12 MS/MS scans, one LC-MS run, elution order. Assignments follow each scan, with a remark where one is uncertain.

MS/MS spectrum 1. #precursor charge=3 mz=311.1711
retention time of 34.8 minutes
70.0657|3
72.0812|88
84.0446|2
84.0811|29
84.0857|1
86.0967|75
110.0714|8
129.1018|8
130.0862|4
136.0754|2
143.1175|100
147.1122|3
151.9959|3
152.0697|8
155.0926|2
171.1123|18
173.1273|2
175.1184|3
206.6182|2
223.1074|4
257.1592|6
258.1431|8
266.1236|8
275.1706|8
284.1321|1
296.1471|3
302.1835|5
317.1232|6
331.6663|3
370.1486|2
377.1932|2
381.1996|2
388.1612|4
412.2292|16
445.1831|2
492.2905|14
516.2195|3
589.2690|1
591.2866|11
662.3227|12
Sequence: no confident match

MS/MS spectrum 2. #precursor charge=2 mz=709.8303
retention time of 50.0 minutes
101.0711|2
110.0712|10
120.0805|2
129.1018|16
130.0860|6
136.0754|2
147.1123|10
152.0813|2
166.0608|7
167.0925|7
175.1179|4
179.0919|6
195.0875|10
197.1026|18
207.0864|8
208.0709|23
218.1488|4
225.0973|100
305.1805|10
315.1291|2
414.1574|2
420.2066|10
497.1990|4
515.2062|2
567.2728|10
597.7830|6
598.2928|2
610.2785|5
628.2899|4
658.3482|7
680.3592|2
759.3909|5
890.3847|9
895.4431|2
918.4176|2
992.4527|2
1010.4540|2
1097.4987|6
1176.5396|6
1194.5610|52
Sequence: SHPSDNTIFN(+0.98)SAK
Confidence: 99%
Modified residues: deamidation on N10
Chemical formula: C60H91N17O23
Calculated monoisotopic mass: 1417.6474 Da
Precursor mass error: -0.9 ppm
Explained intensity: 74%
Assigned peaks:
101.0711|2 = ?
110.0712|10 = imm H
120.0805|2 = imm F
129.1018|16 = y1-18
130.0860|6 = y1-17
136.0754|2 = ?
147.1123|10 = y1
152.0813|2 = ?
166.0608|7 = ?
167.0925|7 = ?
175.1179|4 = ?
179.0919|6 = ?
195.0875|10 = ?
197.1026|18 = a2
207.0864|8 = b2-18
208.0709|23 = ?
218.1488|4 = y2
225.0973|100 = b2
305.1805|10 = y3
315.1291|2 = ?
414.1574|2 = internal PSDN
420.2066|10 = y4
497.1990|4 = ?
515.2062|2 = internal PSDNT
567.2728|10 = y5
597.7830|6 = y11^2+
598.2928|2 = ?
610.2785|5 = ?
628.2899|4 = internal PSDNTI
658.3482|7 = ?
680.3592|2 = y6
759.3909|5 = ?
890.3847|9 = ?
895.4431|2 = y8
918.4176|2 = ?
992.4527|2 = ?
1010.4540|2 = ?
1097.4987|6 = y10
1176.5396|6 = y11-18
1194.5610|52 = y11

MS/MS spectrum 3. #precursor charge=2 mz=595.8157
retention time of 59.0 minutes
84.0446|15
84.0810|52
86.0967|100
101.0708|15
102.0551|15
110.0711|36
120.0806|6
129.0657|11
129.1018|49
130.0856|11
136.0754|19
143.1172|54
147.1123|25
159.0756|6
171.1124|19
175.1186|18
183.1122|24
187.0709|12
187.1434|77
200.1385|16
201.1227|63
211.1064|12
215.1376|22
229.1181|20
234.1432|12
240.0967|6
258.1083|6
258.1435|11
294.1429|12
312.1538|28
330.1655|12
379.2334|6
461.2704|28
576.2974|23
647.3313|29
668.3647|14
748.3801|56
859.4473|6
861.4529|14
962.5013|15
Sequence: EVTITAN(+0.98)NLSK
Confidence: 95%
Modified residues: deamidation on N7
Chemical formula: C50H87N13O20
Calculated monoisotopic mass: 1189.6190 Da
Precursor mass error: -1.8 ppm
Explained intensity: 71%
Assigned peaks:
84.0446|15 = imm E-18
84.0810|52 = imm K-17
86.0967|100 = imm L/I
101.0708|15 = ?
102.0551|15 = a1
110.0711|36 = ?
120.0806|6 = ?
129.0657|11 = ?
129.1018|49 = y1-18
130.0856|11 = y1-17
136.0754|19 = ?
143.1172|54 = ?
147.1123|25 = y1
159.0756|6 = internal AN(+0.98)-28
171.1124|19 = ?
175.1186|18 = ?
183.1122|24 = ?
187.0709|12 = internal AN(+0.98)
187.1434|77 = internal TI-28
200.1385|16 = ?
201.1227|63 = a2
211.1064|12 = b2-18
215.1376|22 = internal TI
229.1181|20 = b2
234.1432|12 = y2
240.0967|6 = ?
258.1083|6 = ?
258.1435|11 = ?
294.1429|12 = ?
312.1538|28 = b3-18
330.1655|12 = b3
379.2334|6 = ?
461.2704|28 = y4
576.2974|23 = y5
647.3313|29 = y6
668.3647|14 = ?
748.3801|56 = y7
859.4473|6 = ?
861.4529|14 = y8
962.5013|15 = y9

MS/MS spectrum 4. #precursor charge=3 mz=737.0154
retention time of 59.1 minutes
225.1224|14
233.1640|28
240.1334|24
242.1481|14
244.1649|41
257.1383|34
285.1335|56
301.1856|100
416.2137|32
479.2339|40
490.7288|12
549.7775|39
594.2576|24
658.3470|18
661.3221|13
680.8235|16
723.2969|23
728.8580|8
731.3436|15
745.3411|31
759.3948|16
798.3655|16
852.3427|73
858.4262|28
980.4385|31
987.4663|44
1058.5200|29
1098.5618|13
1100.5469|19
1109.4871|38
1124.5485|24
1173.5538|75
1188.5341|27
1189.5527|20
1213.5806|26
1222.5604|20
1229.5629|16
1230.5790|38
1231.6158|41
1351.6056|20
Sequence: KGESQTNIEIEKEEDW(+3.99)NR
Confidence: 85%
Other possibilities: other, 15%
Modified residues: oxidation to kynurenine on W16
Chemical formula: C91H145N27O37
Calculated monoisotopic mass: 2208.0295 Da
Precursor mass error: -2.3 ppm
Explained intensity: 35%
Assigned peaks:
225.1224|14 = ?
233.1640|28 = ?
240.1334|24 = ?
242.1481|14 = ?
244.1649|41 = ?
257.1383|34 = ?
285.1335|56 = ?
301.1856|100 = ?
416.2137|32 = ?
479.2339|40 = y3
490.7288|12 = y7^2+
549.7775|39 = ?
594.2576|24 = y4
658.3470|18 = ?
661.3221|13 = ?
680.8235|16 = ?
723.2969|23 = y5
728.8580|8 = ?
731.3436|15 = prec-17^3+
745.3411|31 = b7
759.3948|16 = ?
798.3655|16 = ?
852.3427|73 = y6
858.4262|28 = b8
980.4385|31 = y7
987.4663|44 = b9
1058.5200|29 = ?
1098.5618|13 = ?
1100.5469|19 = b10
1109.4871|38 = y8
1124.5485|24 = ?
1173.5538|75 = ?
1188.5341|27 = ?
1189.5527|20 = ?
1213.5806|26 = ?
1222.5604|20 = y9
1229.5629|16 = ?
1230.5790|38 = ?
1231.6158|41 = ?
1351.6056|20 = y10

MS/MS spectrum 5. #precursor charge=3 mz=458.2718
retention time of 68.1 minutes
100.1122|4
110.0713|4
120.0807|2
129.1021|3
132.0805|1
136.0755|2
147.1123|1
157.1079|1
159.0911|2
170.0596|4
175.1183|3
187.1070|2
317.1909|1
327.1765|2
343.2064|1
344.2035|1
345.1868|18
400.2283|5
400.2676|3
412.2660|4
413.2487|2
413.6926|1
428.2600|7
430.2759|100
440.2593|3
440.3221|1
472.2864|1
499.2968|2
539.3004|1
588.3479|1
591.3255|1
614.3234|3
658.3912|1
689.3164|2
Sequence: KVLVM(+15.99)AVDGVAPR via the M+2 peak
Confidence: 70%
Other possibilities: other, 30%
Assigned peaks:
100.1122|4 = ?
110.0713|4 = ?
120.0807|2 = ?
129.1021|3 = ?
132.0805|1 = ?
136.0755|2 = ?
147.1123|1 = ?
157.1079|1 = y1-18
159.0911|2 = ?
170.0596|4 = ?
175.1183|3 = y1
187.1070|2 = ?
317.1909|1 = ?
327.1765|2 = ?
343.2064|1 = y3
344.2035|1 = ?
345.1868|18 = ?
400.2283|5 = ?
400.2676|3 = ?
412.2660|4 = ?
413.2487|2 = ?
413.6926|1 = ?
428.2600|7 = ?
430.2759|100 = ?
440.2593|3 = ?
440.3221|1 = b4
472.2864|1 = ?
499.2968|2 = y5
539.3004|1 = ?
588.3479|1 = ?
591.3255|1 = ?
614.3234|3 = y6
658.3912|1 = b6
689.3164|2 = ?

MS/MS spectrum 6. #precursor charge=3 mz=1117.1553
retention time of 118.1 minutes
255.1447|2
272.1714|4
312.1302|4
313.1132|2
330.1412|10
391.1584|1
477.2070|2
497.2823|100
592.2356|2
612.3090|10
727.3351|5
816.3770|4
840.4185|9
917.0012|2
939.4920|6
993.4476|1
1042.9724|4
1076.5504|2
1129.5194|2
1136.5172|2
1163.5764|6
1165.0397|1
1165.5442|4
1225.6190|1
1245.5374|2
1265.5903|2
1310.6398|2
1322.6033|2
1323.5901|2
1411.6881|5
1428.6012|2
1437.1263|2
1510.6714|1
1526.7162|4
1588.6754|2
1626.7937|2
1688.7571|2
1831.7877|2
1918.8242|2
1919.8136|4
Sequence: NSQFDNNNSGSVTN(+0.98)EDVDTFSHVLDDPQPR
Confidence: 45%
Other possibilities: NSQFDNN(+0.98)NSGSVTNEDVDTFSHVLDDPQPR, 15%; NSQFDNNN(+0.98)SGSVTNEDVDTFSHVLDDPQPR, 10%; other, 30%
Positional isomers that this scan does not fully resolve.
Assigned peaks (top candidate):
255.1447|2 = y2-17
272.1714|4 = y2
312.1302|4 = b3-18
313.1132|2 = b3-17
330.1412|10 = b3
391.1584|1 = internal QFD
477.2070|2 = b4
497.2823|100 = y4
592.2356|2 = b5
612.3090|10 = y5
727.3351|5 = y6
816.3770|4 = ?
840.4185|9 = y7
917.0012|2 = ?
939.4920|6 = y8
993.4476|1 = ?
1042.9724|4 = ?
1076.5504|2 = y9
1129.5194|2 = ?
1136.5172|2 = y20^2+
1163.5764|6 = y10
1165.0397|1 = y21^2+
1165.5442|4 = y21^2+ isotope
1225.6190|1 = ?
1245.5374|2 = ?
1265.5903|2 = y23^2+
1310.6398|2 = y11
1322.6033|2 = y24^2+
1323.5901|2 = ?
1411.6881|5 = y12
1428.6012|2 = y26-17^2+
1437.1263|2 = y26^2+
1510.6714|1 = y27^2+
1526.7162|4 = y13
1588.6754|2 = ?
1626.7937|2 = ?
1688.7571|2 = ?
1831.7877|2 = ?
1918.8242|2 = ?
1919.8136|4 = ?

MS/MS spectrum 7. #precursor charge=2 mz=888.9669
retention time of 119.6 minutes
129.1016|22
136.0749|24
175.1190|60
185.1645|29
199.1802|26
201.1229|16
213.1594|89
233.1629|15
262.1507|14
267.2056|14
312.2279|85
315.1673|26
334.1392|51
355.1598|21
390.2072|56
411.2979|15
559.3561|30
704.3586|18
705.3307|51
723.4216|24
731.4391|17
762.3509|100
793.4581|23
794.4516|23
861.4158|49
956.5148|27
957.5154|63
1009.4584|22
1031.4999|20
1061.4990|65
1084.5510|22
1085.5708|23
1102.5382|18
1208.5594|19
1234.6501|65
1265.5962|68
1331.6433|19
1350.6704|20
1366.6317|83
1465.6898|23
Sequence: VIVVTGFAEVGPW(+31.99)GSAR
Confidence: 85%
Other possibilities: other, 15%
Modified residues: dioxidation on W13
Chemical formula: C81H125N21O24
Calculated monoisotopic mass: 1775.9206 Da
Precursor mass error: -0.8 ppm
Explained intensity: 55%
Assigned peaks:
129.1016|22 = ?
136.0749|24 = ?
175.1190|60 = y1
185.1645|29 = a2
199.1802|26 = ?
201.1229|16 = internal VT
213.1594|89 = b2
233.1629|15 = ?
262.1507|14 = ?
267.2056|14 = ?
312.2279|85 = b3
315.1673|26 = ?
334.1392|51 = ?
355.1598|21 = ?
390.2072|56 = y4
411.2979|15 = b4
559.3561|30 = ?
704.3586|18 = ?
705.3307|51 = y6
723.4216|24 = ?
731.4391|17 = ?
762.3509|100 = y7
793.4581|23 = ?
794.4516|23 = ?
861.4158|49 = y8
956.5148|27 = ?
957.5154|63 = ?
1009.4584|22 = ?
1031.4999|20 = ?
1061.4990|65 = y10
1084.5510|22 = ?
1085.5708|23 = ?
1102.5382|18 = ?
1208.5594|19 = y11
1234.6501|65 = ?
1265.5962|68 = y12
1331.6433|19 = ?
1350.6704|20 = ?
1366.6317|83 = y13
1465.6898|23 = y14

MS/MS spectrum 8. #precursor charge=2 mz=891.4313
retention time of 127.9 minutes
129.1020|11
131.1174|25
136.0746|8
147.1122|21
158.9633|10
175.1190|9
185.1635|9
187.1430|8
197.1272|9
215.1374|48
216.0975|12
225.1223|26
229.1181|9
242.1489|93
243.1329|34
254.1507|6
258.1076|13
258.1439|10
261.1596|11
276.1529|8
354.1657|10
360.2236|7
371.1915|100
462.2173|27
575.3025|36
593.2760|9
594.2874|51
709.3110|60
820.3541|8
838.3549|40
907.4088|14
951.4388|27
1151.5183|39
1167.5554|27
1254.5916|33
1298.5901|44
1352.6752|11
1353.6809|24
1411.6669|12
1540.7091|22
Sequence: LQEIFAEIEN(+0.98)GNFEK
Confidence: 99%
Modified residues: deamidation on N10
Chemical formula: C80H120N18O28
Calculated monoisotopic mass: 1780.8519 Da
Precursor mass error: -2.2 ppm
Explained intensity: 69%
Assigned peaks:
129.1020|11 = y1-18
131.1174|25 = ?
136.0746|8 = ?
147.1122|21 = y1
158.9633|10 = ?
175.1190|9 = ?
185.1635|9 = ?
187.1430|8 = ?
197.1272|9 = ?
215.1374|48 = internal EI-28
216.0975|12 = ?
225.1223|26 = b2-17
229.1181|9 = ?
242.1489|93 = b2
243.1329|34 = internal EI
254.1507|6 = ?
258.1076|13 = internal QE
258.1439|10 = y2-18
261.1596|11 = internal IF
276.1529|8 = y2
354.1657|10 = b3-17
360.2236|7 = ?
371.1915|100 = b3
462.2173|27 = ?
575.3025|36 = ?
593.2760|9 = ?
594.2874|51 = y5
709.3110|60 = y6
820.3541|8 = ?
838.3549|40 = y7
907.4088|14 = ?
951.4388|27 = y8
1151.5183|39 = y10
1167.5554|27 = ?
1254.5916|33 = ?
1298.5901|44 = y11
1352.6752|11 = ?
1353.6809|24 = ?
1411.6669|12 = y12
1540.7091|22 = y13

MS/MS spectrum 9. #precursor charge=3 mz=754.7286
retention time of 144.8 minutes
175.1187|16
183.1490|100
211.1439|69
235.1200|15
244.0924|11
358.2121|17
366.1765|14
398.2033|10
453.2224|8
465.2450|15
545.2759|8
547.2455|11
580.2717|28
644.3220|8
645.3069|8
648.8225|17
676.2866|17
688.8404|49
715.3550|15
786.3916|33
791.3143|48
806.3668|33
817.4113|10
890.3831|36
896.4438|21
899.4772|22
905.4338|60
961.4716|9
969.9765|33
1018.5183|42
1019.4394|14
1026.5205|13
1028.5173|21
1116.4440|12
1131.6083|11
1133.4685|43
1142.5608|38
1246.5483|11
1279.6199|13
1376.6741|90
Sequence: unknown

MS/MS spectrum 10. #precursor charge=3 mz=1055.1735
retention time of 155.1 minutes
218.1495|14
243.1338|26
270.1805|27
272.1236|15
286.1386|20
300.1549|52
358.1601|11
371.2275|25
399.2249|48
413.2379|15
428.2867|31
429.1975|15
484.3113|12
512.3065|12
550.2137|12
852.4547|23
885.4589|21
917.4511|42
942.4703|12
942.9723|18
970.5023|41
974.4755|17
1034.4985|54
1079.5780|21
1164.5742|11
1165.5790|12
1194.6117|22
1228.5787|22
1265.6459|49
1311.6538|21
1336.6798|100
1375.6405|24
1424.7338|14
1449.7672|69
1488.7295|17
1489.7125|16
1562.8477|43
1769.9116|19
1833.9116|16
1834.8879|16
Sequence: ANTLSLNNADNSNAEKEGLTSTNHYNELK via the M+1 peak
Confidence: 50%
Other possibilities: other, 50%
Assigned peaks:
218.1495|14 = ?
243.1338|26 = ?
270.1805|27 = ?
272.1236|15 = ?
286.1386|20 = ?
300.1549|52 = ?
358.1601|11 = ?
371.2275|25 = y3-18
399.2249|48 = ?
413.2379|15 = ?
428.2867|31 = ?
429.1975|15 = ?
484.3113|12 = ?
512.3065|12 = ?
550.2137|12 = ?
852.4547|23 = ?
885.4589|21 = ?
917.4511|42 = y7
942.4703|12 = ?
942.9723|18 = ?
970.5023|41 = ?
974.4755|17 = y17^2+
1034.4985|54 = ?
1079.5780|21 = ?
1164.5742|11 = ?
1165.5790|12 = ?
1194.6117|22 = ?
1228.5787|22 = ?
1265.6459|49 = ?
1311.6538|21 = ?
1336.6798|100 = ?
1375.6405|24 = ?
1424.7338|14 = ?
1449.7672|69 = ?
1488.7295|17 = ?
1489.7125|16 = ?
1562.8477|43 = ?
1769.9116|19 = ?
1833.9116|16 = y16
1834.8879|16 = ?

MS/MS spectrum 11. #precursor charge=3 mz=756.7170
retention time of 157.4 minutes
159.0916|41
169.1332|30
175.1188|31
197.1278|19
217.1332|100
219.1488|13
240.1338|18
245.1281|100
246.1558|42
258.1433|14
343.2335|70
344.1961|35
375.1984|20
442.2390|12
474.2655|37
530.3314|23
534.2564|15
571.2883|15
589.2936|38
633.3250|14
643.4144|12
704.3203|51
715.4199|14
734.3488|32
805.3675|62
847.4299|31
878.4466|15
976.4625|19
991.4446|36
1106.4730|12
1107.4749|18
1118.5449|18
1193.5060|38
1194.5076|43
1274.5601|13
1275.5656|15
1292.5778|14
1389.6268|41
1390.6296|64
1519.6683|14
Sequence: RGIDEYLENDSFLQMIPVK via the M+1 peak
Confidence: 90%
Modified residues: none
Chemical formula: C101H159N25O32S
Calculated monoisotopic mass: 2266.1304 Da
Explained intensity: 19%
Assigned peaks:
159.0916|41 = ?
169.1332|30 = ?
175.1188|31 = ?
197.1278|19 = ?
217.1332|100 = ?
219.1488|13 = ?
240.1338|18 = ?
245.1281|100 = ?
246.1558|42 = ?
258.1433|14 = ?
343.2335|70 = y3
344.1961|35 = ?
375.1984|20 = ?
442.2390|12 = b4
474.2655|37 = ?
530.3314|23 = ?
534.2564|15 = ?
571.2883|15 = b5
589.2936|38 = ?
633.3250|14 = ?
643.4144|12 = ?
704.3203|51 = ?
715.4199|14 = y6
734.3488|32 = b6
805.3675|62 = ?
847.4299|31 = b7
878.4466|15 = ?
976.4625|19 = b8
991.4446|36 = ?
1106.4730|12 = ?
1107.4749|18 = ?
1118.5449|18 = ?
1193.5060|38 = ?
1194.5076|43 = ?
1274.5601|13 = b11-18
1275.5656|15 = b11-17
1292.5778|14 = b11
1389.6268|41 = ?
1390.6296|64 = ?
1519.6683|14 = ?

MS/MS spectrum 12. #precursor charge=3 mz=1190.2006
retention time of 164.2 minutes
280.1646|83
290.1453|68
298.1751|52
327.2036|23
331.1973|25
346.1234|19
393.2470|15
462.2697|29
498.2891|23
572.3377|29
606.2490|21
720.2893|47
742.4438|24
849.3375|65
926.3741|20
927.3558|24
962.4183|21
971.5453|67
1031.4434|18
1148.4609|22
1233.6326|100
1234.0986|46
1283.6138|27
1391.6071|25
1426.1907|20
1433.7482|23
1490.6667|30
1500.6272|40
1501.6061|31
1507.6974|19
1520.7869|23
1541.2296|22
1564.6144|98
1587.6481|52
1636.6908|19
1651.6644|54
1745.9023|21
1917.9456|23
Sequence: WNLNDENFDLFVPLSISPDDQM(+15.99)IENNSN(+0.98)DR
Confidence: 80%
Other possibilities: WNLNDENFDLFVPLSISPDDQM(+15.99)IENN(+0.98)SNDR, 5%
Positional isomers that this scan does not fully resolve.
Assigned peaks (top candidate):
280.1646|83 = internal PLS-18
290.1453|68 = y2
298.1751|52 = internal PLS
327.2036|23 = ?
331.1973|25 = ?
346.1234|19 = ?
393.2470|15 = ?
462.2697|29 = ?
498.2891|23 = internal PLSIS
572.3377|29 = ?
606.2490|21 = y5
720.2893|47 = y6
742.4438|24 = ?
849.3375|65 = y7
926.3741|20 = y16^2+
927.3558|24 = ?
962.4183|21 = y8
971.5453|67 = ?
1031.4434|18 = y18^2+
1148.4609|22 = b9
1233.6326|100 = ?
1234.0986|46 = ?
1283.6138|27 = ?
1391.6071|25 = b11-17
1426.1907|20 = ?
1433.7482|23 = ?
1490.6667|30 = b12-17
1500.6272|40 = y13-64
1501.6061|31 = ?
1507.6974|19 = b12
1520.7869|23 = ?
1541.2296|22 = ?
1564.6144|98 = y13
1587.6481|52 = y14-64
1636.6908|19 = ?
1651.6644|54 = y14
1745.9023|21 = ?
1917.9456|23 = b16

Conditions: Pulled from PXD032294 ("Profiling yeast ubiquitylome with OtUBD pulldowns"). The biological source of the sample is Saccharomyces cerevisiae. Experimental condition: material: whole cell lysate, affinity pulldown eluate; medium: YPD; time: mid-exponential phase. Digestion: trypsin. Data acquired on Q Exactive.